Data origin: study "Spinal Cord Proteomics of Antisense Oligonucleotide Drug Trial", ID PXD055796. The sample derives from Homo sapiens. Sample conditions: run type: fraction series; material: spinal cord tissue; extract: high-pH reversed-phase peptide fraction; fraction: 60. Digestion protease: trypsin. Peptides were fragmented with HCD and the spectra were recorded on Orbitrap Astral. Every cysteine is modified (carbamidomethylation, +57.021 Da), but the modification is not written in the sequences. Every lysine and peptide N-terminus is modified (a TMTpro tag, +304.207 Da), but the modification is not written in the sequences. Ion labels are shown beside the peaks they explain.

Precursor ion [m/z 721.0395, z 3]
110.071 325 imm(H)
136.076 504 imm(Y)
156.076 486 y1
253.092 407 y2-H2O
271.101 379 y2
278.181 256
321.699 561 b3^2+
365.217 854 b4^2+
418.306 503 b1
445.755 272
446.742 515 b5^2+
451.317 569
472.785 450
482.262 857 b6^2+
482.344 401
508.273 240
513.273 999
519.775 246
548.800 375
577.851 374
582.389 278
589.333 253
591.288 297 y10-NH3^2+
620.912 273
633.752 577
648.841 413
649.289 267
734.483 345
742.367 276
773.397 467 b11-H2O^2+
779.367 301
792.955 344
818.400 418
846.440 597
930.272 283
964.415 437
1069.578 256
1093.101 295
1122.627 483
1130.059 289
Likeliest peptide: ISHSYAEIEQTITLDH
Confidence: 0.75
Other candidates: other [0.25]